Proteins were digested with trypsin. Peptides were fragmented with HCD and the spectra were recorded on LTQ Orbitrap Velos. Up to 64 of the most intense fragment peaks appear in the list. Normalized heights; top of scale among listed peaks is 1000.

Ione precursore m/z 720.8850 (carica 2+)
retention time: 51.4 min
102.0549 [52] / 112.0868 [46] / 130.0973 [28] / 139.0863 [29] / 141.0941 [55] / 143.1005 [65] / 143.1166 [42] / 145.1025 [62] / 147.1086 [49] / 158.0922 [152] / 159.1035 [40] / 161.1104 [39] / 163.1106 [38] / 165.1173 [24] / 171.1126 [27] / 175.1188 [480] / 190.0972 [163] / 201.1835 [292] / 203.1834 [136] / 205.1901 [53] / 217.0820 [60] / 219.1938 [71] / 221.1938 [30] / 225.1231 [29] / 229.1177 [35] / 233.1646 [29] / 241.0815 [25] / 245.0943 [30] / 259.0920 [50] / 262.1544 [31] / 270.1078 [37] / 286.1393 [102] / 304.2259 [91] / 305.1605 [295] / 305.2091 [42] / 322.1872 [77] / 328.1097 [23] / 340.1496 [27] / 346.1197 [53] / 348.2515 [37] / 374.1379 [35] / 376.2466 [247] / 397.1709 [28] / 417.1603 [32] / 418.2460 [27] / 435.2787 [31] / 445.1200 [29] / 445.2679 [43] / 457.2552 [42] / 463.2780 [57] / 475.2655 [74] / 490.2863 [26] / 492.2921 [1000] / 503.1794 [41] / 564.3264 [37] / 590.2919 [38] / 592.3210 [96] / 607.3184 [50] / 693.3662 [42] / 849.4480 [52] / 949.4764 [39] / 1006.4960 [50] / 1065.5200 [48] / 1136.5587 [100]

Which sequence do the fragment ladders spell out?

A neutral mass of 1439.755 Da follows from the precursor at m/z 720.8850 with charge 2+.

y-ion ladder, read starting at the C-terminus, from H2O plus a proton (19.018):
y1 175.1188: +156.1010 = R
y2 322.1872: +147.0684 = F
y4 492.2921: +170.1049 = a mass that would fit A + V, or G + L/I
y5 607.3184: +115.0263 = D
y7 849.4480: +242.1296 = a mass that would fit E + L/I
y9 1065.5200: +216.0720 = a mass that would fit D + T, or E + S
Remainder from the last y ion to MH+: 375.24 = A with the terminal +304.21

b series, read from the N-terminus, starting from a proton (1.007):
b1 376.2466: +375.2393 = A with the terminal +304.21
b2 463.2780: +87.0314 = S
b3 592.3210: +129.0430 = E
b 949.4764: +357.1554 = residues left unassigned
b 1006.4960: +57.0196 = G
Final b -> MH+ less water: 416.26 = residues left unassigned

The complement of y 322.1872 lies 113.09 from b 1006.4960: L/I

What the steps support is [iTRAQ8plex]-ASE[gap 242.1296]DGLFR; they leave the rest open. L = Leu or Ile.

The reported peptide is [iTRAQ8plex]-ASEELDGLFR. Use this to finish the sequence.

242.1296: EL, 242.127 by calculation
Total: 1439.756 Da calculated, 1439.755 Da from the precursor.

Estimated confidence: firm
Ion assignments:
ion	m/z
immonium E	102.05
immonium R-17	112.09
int. GL-28	143.12
y1-17	158.09
int. GL	171.11
y1	175.12
int. SE	217.08
int. LD	229.12
int. EE-18	241.08
int. EE	259.09
int. LDG	286.14
y2-17	305.16
intact tag	305.21
y2	322.19
int. SEE-18	328.11
int. SEE	346.12
a1	348.25
b1	376.25
y3-17	418.25
b2-18	445.27
b2	463.28
y4-17	475.27
y4	492.29
a3	564.33
y5-17	590.29
b3	592.32
y5	607.32
y7	849.45
b6	949.48
b7	1006.50
y9	1065.52